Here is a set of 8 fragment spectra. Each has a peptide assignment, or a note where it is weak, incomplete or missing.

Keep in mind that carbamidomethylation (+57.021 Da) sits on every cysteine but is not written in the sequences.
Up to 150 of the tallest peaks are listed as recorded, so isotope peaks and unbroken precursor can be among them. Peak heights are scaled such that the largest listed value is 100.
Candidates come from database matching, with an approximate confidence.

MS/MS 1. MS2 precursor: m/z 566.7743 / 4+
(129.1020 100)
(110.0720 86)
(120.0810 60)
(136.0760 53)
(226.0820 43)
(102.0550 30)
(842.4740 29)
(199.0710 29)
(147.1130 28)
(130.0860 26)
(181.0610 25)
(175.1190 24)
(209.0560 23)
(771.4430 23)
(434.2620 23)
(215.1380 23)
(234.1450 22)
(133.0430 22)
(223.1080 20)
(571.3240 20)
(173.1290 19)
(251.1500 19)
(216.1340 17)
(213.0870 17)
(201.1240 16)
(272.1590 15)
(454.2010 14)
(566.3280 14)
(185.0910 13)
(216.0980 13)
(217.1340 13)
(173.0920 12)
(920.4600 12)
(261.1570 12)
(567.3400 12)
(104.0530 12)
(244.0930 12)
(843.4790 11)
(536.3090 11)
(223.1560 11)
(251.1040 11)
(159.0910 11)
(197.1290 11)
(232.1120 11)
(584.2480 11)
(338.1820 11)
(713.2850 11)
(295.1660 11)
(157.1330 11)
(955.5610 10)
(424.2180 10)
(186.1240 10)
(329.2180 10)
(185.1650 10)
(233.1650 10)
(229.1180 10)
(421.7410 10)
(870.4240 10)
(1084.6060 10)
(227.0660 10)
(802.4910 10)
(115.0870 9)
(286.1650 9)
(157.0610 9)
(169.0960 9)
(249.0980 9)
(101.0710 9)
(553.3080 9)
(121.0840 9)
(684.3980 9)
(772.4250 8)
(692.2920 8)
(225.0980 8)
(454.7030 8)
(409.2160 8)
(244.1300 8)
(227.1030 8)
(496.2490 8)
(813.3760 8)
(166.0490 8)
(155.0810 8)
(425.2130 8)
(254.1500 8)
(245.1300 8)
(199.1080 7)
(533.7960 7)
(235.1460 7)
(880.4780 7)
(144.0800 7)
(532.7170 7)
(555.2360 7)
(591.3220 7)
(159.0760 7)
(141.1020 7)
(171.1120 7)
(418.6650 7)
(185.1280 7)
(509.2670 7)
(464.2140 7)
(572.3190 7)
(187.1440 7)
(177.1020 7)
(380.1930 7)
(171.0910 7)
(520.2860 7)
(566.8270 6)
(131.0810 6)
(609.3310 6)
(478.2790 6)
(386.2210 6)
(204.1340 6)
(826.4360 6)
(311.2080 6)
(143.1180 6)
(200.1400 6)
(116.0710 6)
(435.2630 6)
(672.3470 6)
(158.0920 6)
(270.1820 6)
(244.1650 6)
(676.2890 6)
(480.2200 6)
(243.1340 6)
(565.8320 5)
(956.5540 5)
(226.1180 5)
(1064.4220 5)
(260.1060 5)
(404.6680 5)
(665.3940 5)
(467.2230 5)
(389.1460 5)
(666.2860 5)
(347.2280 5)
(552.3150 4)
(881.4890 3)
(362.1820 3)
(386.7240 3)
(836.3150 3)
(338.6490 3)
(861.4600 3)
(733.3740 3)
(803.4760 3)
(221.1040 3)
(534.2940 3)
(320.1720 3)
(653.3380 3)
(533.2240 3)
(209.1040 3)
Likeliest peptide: ENPDGKYDCVELASLHSISK isolated at M+2 (very strong, 99%)
Molecular formula: C96H152N26O35S
Species: Neurospora crassa
Marked peaks:
102.06 → a1
110.07 → imm H
129.10 → y1-H2O
130.09 → y1-NH3
133.04 → imm C(cam)
136.08 → imm Y
147.11 → y1
216.10 → a2
216.13 → y2-H2O
226.08 → b2-H2O
227.07 → b2-NH3
234.15 → y2
235.15 → y2 13C
244.09 → b2
254.15 → int(LAS-H2O)
272.16 → int(LAS)
286.17 → y5^2
320.17 → int(SLH-H2O)
329.22 → y3-H2O
338.18 → int(SLH)
347.23 → y3
386.22 → y7^2
386.72 → y7^2 13C
421.74 → y8^2
425.21 → int(SLHS)
434.26 → y4
435.26 → y4 13C
464.21 → int(DGKY)
478.28 → y9^2
533.80 → y10-H2O^2
534.29 → y10-H2O^2 13C
553.31 → y5-H2O
571.32 → y5
672.35 → y12^2
684.40 → y6
771.44 → y7
842.47 → y8
843.48 → y8 13C
955.56 → y9
1084.61 → y10

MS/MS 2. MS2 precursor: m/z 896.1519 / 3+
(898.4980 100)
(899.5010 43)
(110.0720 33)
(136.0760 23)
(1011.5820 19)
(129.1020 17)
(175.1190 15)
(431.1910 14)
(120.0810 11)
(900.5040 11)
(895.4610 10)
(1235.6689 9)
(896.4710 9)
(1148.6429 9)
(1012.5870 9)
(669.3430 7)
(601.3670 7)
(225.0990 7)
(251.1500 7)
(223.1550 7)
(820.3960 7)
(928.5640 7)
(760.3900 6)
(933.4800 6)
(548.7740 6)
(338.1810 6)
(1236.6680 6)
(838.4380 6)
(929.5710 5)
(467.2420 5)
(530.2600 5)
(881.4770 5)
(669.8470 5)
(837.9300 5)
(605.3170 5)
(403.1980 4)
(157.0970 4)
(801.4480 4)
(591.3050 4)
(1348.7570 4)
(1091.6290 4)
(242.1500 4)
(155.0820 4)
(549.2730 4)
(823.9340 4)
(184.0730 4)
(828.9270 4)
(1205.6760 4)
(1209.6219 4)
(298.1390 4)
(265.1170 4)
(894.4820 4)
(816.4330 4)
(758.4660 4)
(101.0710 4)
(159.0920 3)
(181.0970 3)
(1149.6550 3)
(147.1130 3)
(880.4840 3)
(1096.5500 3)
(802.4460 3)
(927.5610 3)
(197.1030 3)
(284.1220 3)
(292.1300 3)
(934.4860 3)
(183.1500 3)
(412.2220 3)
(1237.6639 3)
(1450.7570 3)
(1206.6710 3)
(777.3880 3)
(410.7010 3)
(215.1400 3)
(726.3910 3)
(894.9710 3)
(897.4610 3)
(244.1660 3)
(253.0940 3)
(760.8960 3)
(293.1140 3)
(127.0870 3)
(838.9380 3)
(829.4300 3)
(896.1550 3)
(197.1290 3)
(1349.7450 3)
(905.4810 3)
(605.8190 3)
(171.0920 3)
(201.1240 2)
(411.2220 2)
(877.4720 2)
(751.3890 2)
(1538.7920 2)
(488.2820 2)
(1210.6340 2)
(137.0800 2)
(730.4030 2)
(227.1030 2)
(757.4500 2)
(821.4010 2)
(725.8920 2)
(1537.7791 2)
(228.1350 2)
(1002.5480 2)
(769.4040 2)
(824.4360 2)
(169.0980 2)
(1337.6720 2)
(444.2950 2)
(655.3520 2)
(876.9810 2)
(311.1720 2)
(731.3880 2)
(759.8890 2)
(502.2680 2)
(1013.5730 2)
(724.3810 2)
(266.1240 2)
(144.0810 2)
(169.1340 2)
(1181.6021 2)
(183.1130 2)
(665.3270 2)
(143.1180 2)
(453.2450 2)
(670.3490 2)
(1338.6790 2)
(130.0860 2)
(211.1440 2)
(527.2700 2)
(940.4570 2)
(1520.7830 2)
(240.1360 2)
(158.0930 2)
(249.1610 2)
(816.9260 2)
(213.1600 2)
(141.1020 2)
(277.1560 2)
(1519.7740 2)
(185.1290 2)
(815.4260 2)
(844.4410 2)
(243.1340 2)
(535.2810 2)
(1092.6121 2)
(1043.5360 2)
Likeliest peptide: GVGPEKDHIYLQLSHLPAEILAER isolated at M+1 (very strong, 99%)
Molecular formula: C121H193N33O36
Species: Neurospora crassa
Marked peaks:
101.07 → imm Q
110.07 → imm H
127.09 → int(GP-CO)
129.10 → a2
136.08 → imm Y
137.08 → imm Y 13C
141.10 → int(PA-CO)
155.08 → int(GP)
157.10 → b2
158.09 → y1-NH3
169.10 → int(PA)
175.12 → y1
183.11 → int(LS-H2O)
183.15 → int(LP-CO)
185.13 → int(LA)
197.10 → int(SH-CO)
201.12 → int(LS)
211.14 → int(LP)
215.14 → int(EI-CO)
223.16 → int(HI-CO)
225.10 → int(SH)
227.10 → int(PE)
242.15 → int(LQ)
243.13 → int(EI)
249.16 → int(IY-CO)
251.15 → int(HI)
253.09 → int(DH)
277.16 → int(IY)
284.12 → int(GPE)
298.14 → int(PAE)
311.17 → b4
338.18 → int(LSH)
410.70 → b8^2
411.22 → int(LPAE)
412.22 → int(GPEK)
467.24 → b9^2
488.28 → y4
548.77 → b10^2
549.27 → b10^2 13C
601.37 → y5
605.32 → b11^2
605.82 → b11^2 13C
665.33 → b7-H2O
669.34 → b12^2
669.85 → b12^2 13C
670.35 → b12^2 13C2
725.89 → b13^2
726.39 → b13^2 13C
730.40 → y6
760.39 → b14-H2O^2
760.90 → b14-H2O^2 13C
769.40 → b14^2
801.45 → y7
802.45 → y7 13C
820.40 → b8
821.40 → b8 13C
828.93 → b15-H2O^2
829.43 → b15-H2O^2 13C
837.93 → b15^2
838.44 → b15^2 13C
838.94 → b15^2 13C2
876.98 → y15^2
880.48 → y8-H2O
881.48 → y8-NH3
894.48 → b16^2
898.50 → y8
899.50 → y8 13C
900.50 → y8 13C2
905.48 → a9
933.48 → b9
934.49 → b9 13C
1011.58 → y9
1012.59 → y9 13C
1096.55 → b10
1148.64 → y10
1149.66 → y10 13C
1209.62 → b11
1210.63 → b11 13C
1235.67 → y11
1236.67 → y11 13C
1237.66 → y11 13C2
1337.67 → b12
1338.68 → b12 13C
1348.76 → y12
1450.76 → b13
1519.77 → b14-H2O
1520.78 → b14-NH3
1537.78 → b14
1538.79 → b14 13C

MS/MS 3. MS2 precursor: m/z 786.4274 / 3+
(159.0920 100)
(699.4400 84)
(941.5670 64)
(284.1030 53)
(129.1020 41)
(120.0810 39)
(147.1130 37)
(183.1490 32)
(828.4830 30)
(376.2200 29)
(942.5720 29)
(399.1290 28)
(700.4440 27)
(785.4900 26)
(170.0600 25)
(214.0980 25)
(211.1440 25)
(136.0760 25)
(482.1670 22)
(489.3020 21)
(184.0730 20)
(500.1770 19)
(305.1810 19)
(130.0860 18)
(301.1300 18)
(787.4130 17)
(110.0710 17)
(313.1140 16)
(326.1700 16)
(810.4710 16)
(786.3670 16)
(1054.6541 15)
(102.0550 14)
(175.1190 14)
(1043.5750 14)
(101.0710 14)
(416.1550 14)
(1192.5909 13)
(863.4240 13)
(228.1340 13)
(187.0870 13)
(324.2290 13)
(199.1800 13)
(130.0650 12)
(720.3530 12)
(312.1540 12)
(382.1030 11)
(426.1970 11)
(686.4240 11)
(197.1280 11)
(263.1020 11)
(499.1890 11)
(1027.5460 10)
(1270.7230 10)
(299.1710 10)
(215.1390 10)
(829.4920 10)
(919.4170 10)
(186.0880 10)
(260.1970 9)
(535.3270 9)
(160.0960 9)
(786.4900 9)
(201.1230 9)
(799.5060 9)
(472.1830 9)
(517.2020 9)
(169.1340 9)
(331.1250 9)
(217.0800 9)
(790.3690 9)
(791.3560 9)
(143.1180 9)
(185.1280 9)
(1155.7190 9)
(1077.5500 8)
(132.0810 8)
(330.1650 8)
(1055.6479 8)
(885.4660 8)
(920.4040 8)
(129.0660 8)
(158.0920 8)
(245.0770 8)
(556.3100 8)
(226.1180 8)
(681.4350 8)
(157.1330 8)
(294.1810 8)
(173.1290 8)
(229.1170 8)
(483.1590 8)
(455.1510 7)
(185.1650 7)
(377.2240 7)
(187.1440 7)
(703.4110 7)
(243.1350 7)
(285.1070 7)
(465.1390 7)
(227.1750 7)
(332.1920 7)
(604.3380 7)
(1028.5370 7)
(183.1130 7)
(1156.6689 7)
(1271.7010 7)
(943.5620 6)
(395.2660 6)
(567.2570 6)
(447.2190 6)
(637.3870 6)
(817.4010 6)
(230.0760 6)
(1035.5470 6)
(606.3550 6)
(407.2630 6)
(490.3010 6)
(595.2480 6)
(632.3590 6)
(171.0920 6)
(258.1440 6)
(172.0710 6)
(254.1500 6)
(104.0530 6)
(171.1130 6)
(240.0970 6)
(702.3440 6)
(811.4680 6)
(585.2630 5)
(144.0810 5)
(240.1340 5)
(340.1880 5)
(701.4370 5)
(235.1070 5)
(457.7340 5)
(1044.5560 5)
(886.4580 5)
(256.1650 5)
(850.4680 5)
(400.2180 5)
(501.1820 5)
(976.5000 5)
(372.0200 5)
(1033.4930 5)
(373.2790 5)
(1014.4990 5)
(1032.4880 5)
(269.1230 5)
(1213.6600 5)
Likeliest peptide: KNVDVTEVEQGLDELNAQIIK isolated at M+2 (strong, 85%); or something else (very weak, 15%)
Molecular formula: C101H171N27O37
Species: Neurospora crassa
Marked peaks:
101.07 → imm Q
102.06 → imm E
129.10 → y1-H2O
130.09 → y1-NH3
147.11 → y1
187.14 → y3^2
226.12 → b2-NH3
260.20 → y2
373.28 → y3
556.31 → b5
686.42 → y6
799.51 → y7
885.47 → b8
1043.58 → y9
1156.67 → y10

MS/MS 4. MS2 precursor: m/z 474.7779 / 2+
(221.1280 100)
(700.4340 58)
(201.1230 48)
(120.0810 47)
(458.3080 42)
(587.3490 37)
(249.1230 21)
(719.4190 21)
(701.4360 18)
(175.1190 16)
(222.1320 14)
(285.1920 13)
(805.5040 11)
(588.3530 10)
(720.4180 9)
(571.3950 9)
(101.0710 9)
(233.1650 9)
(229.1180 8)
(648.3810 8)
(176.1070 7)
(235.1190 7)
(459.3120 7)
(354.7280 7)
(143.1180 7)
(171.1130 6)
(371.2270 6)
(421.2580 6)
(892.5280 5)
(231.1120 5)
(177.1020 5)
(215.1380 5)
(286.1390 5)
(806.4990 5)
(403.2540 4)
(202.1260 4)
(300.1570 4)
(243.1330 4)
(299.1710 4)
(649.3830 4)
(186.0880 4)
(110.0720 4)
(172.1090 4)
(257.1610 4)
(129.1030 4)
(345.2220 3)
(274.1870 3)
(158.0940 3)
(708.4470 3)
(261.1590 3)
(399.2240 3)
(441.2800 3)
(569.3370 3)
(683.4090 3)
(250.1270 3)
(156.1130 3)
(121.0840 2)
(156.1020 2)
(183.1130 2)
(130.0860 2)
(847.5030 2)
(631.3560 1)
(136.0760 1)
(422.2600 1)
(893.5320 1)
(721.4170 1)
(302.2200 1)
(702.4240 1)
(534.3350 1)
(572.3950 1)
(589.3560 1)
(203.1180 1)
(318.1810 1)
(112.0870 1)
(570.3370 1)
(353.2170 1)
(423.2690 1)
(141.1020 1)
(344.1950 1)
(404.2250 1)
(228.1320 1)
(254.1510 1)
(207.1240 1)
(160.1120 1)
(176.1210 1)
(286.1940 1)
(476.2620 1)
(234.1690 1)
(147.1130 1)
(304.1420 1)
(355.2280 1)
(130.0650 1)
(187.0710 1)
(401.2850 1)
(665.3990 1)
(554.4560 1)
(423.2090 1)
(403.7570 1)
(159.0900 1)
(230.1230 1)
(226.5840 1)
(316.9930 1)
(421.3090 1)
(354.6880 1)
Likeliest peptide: TFLEGVIR(me) (very weak, 25%); or something else (moderate, 75%)
Marked peaks:
120.08 → imm F
121.08 → imm F 13C
172.11 → y1-NH3
187.07 → int(EG)
215.14 → int(LE-CO)
221.13 → a2
222.13 → a2 13C
231.11 → b2-H2O
233.17 → int(FL-CO)
234.17 → int(FL-CO) 13C
243.13 → int(LE)
249.12 → b2
250.13 → b2 13C
261.16 → int(FL)
285.19 → y2-NH3
286.14 → int(EGV)
286.19 → y2-NH3 13C
300.16 → int(LEG)
302.22 → y2
344.20 → b3-H2O
399.22 → int(LEGV)
401.29 → y3
441.28 → y4-NH3
458.31 → y4
459.31 → y4 13C
569.34 → y5-H2O
570.34 → y5-H2O 13C
587.35 → y5
588.35 → y5 13C
589.36 → y5 13C2
683.41 → y6-NH3
700.43 → y6
701.44 → y6 13C
847.50 → y7

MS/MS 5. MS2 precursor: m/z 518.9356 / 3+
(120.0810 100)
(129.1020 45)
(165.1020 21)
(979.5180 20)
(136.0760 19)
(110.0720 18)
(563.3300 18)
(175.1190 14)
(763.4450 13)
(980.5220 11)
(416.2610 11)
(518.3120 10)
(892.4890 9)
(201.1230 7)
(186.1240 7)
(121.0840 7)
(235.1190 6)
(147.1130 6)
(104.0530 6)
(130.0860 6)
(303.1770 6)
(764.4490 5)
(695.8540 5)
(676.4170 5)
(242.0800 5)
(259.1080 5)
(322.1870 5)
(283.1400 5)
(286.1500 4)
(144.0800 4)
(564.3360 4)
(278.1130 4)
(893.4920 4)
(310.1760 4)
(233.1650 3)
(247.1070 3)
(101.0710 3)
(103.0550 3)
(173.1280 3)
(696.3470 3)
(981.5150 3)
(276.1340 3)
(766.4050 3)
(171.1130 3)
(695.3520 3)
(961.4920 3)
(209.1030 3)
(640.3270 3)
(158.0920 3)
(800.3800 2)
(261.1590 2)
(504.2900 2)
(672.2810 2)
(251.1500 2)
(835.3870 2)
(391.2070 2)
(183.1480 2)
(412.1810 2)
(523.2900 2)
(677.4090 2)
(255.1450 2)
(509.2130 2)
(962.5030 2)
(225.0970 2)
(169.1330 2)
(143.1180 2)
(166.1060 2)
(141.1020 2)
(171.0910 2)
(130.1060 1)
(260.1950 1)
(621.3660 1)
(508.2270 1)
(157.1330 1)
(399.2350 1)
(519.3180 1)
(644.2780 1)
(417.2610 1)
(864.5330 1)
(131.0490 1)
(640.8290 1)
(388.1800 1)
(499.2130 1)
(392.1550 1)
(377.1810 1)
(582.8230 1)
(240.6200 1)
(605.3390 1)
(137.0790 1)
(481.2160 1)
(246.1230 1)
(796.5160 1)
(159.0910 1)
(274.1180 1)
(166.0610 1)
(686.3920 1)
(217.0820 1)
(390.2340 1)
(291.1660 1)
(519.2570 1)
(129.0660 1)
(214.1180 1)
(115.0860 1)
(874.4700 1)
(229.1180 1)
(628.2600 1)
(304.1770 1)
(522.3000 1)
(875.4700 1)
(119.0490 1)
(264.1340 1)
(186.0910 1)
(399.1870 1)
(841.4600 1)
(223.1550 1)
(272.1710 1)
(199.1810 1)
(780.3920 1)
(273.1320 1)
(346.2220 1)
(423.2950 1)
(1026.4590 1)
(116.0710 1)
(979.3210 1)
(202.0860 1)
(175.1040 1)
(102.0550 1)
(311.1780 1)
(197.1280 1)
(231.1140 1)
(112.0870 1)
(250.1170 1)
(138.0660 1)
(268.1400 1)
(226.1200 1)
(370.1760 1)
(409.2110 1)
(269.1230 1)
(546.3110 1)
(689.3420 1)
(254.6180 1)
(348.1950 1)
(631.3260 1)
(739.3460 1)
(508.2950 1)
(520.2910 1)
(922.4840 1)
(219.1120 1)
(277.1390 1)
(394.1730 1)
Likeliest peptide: FQN(deam)GKSESLFLQR (strong, 90%)
Molecular formula: C69H107N19O22
Precursor error: +0.7 ppm
Species: Neurospora crassa
Marked peaks:
101.07 → imm Q
102.06 → imm E
112.09 → imm R-NH3
120.08 → imm F
121.08 → imm F 13C
158.09 → y1-NH3
173.13 → int(SL-CO)
175.12 → y1
186.12 → int(GK)
201.12 → int(SL)
217.08 → int(SE)
233.17 → int(LF-CO)
259.11 → b2-NH3
261.16 → int(LF)
276.13 → b2
277.14 → b2 13C
286.15 → y2-NH3
303.18 → y2
304.18 → y2 13C
388.18 → int(N(deam)GKS)
399.24 → y3-NH3
416.26 → y3
417.26 → y3 13C
563.33 → y4
564.34 → y4 13C
582.82 → y10^2
631.33 → y11-H2O^2
676.42 → y5
695.35 → y12-H2O^2
695.85 → y12-NH3^2
763.45 → y6
764.45 → y6 13C
874.47 → y7-H2O
875.47 → y7-H2O 13C
892.49 → y7
893.49 → y7 13C
979.52 → y8
980.52 → y8 13C

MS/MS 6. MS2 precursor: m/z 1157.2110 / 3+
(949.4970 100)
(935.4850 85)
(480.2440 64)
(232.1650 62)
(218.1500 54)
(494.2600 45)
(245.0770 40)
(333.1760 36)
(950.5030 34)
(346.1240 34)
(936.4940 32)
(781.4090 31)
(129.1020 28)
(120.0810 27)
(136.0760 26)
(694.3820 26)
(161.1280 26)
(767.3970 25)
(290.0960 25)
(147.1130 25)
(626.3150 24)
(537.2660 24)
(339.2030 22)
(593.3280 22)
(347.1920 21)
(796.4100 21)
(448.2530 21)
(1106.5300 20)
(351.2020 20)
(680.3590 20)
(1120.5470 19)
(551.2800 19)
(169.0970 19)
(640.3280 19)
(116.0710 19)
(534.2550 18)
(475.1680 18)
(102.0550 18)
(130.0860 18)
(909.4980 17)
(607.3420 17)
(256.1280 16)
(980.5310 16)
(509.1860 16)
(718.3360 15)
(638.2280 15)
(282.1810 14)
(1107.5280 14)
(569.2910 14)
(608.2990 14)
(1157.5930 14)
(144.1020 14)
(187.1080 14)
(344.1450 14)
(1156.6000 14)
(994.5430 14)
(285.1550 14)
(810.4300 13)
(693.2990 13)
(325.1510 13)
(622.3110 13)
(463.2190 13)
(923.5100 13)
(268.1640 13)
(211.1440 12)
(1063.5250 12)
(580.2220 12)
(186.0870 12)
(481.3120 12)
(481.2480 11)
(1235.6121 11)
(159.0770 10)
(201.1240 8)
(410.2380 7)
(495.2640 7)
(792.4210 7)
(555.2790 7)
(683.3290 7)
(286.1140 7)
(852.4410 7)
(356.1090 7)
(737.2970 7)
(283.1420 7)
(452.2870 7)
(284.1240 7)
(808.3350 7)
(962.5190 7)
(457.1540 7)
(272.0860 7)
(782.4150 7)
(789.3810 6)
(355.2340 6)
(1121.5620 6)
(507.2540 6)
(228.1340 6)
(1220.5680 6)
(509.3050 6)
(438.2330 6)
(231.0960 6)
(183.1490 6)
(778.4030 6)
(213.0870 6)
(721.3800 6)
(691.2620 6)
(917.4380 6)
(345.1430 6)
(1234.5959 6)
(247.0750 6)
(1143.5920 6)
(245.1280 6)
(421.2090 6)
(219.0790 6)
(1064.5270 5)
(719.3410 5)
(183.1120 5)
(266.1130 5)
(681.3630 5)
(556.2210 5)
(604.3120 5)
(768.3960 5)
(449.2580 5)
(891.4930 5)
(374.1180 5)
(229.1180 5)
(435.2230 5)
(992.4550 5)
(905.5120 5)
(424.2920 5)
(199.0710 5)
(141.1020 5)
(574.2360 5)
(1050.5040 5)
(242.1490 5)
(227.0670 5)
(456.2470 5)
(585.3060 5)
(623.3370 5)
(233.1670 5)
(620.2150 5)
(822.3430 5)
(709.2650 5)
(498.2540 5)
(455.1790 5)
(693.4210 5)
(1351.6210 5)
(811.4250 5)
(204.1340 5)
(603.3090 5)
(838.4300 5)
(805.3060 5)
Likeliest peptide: unknown

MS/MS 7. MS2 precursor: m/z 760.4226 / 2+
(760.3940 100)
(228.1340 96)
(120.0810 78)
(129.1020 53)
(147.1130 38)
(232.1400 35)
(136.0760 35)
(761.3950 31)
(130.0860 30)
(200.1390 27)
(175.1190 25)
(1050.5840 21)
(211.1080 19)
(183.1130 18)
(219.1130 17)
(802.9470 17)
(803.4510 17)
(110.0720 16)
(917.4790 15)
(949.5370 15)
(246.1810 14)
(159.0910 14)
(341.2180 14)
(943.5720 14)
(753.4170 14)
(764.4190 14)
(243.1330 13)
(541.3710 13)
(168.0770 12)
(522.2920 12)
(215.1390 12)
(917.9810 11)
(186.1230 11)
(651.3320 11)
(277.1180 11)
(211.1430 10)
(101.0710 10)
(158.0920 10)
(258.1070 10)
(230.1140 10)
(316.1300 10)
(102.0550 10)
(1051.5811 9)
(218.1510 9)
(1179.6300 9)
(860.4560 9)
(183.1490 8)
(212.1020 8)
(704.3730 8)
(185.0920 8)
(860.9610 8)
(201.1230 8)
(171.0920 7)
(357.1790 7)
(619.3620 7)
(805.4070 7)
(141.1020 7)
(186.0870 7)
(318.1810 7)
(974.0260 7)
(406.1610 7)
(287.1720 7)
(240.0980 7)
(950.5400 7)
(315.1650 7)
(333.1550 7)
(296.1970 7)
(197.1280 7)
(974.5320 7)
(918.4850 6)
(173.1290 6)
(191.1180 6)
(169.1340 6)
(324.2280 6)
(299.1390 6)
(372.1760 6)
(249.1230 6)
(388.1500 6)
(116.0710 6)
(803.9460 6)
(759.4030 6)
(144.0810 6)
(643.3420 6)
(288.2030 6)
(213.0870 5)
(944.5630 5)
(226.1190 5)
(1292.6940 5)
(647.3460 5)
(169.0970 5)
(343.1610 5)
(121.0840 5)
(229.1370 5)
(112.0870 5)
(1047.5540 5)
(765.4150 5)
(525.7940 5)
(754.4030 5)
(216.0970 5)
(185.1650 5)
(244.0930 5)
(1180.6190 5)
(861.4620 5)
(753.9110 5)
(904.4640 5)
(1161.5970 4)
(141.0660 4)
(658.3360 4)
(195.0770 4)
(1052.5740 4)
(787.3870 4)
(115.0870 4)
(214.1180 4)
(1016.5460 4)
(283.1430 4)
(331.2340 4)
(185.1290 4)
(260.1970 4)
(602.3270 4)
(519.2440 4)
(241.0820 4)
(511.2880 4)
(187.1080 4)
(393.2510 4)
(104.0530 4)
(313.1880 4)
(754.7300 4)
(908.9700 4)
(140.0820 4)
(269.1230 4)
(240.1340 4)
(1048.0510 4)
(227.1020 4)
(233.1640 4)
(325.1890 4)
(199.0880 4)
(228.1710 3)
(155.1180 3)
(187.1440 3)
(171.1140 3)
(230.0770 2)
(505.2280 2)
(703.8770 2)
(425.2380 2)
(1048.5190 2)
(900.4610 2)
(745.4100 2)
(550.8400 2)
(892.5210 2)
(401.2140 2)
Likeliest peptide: unknown

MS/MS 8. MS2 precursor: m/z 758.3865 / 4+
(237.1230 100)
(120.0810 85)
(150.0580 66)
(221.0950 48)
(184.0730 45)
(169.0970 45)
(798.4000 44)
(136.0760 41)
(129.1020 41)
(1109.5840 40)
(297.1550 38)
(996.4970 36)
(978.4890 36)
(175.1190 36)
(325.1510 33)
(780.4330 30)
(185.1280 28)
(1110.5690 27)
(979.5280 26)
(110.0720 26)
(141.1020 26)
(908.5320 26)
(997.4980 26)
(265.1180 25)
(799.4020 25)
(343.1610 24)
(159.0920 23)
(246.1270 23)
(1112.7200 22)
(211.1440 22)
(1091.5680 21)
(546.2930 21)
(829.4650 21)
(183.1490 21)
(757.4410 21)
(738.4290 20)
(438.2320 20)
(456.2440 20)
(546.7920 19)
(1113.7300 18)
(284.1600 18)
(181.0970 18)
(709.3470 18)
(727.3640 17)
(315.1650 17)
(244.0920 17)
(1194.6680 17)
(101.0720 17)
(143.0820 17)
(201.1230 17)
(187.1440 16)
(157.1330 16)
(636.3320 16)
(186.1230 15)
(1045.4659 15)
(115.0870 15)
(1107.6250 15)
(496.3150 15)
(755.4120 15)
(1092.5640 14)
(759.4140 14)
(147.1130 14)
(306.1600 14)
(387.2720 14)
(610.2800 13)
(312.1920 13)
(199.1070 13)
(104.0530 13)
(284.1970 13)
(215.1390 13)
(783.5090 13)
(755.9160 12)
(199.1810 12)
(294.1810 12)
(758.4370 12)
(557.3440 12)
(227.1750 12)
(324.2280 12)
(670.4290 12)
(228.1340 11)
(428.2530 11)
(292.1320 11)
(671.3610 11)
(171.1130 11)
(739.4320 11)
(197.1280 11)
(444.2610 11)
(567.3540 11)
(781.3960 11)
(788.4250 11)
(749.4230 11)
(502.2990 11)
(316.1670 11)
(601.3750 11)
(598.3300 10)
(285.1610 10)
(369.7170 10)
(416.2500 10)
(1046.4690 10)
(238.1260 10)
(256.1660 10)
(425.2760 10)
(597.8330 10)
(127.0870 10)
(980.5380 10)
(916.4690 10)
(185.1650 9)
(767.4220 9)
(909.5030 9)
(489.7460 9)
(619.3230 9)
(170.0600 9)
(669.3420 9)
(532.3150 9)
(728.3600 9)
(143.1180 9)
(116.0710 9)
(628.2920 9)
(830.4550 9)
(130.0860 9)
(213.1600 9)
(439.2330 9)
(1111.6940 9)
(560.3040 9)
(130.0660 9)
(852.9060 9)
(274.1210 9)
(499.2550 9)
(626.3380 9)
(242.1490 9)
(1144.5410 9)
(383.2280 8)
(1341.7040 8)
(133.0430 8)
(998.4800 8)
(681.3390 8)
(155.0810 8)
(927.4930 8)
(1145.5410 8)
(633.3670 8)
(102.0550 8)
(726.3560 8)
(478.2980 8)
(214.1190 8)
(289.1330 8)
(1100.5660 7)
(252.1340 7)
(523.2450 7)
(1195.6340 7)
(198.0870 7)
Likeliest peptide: TYFGDIVHNFDVLPAFSGAAGLHVDLVR (strong, 90%)
Molecular formula: C141H208N36O39
Precursor error: -7.6 ppm
Species: Neurospora crassa
Marked peaks:
110.07 → imm H
120.08 → imm F
136.08 → imm Y
175.12 → y1
237.12 → a2
238.13 → a2 13C
242.15 → int(AGL)
265.12 → b2
274.12 → int(FSG-H2O)
292.13 → int(FSG)
316.17 → int(PAF)
369.72 → y6^2
387.27 → y3
502.30 → y4
597.83 → y12^2
598.33 → y12^2 13C
671.36 → y13^2
738.43 → y6
739.43 → y6 13C
755.41 → y15^2
755.92 → y15^2 13C
908.53 → y8
1107.63 → y11
1109.58 → y21-NH3^2
1194.67 → y12

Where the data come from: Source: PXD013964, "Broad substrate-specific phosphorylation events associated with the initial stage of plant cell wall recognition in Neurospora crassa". The sample comes from Neurospora crassa. Enzyme used for proteolysis: trypsin. The spectra were recorded on Q Exactive.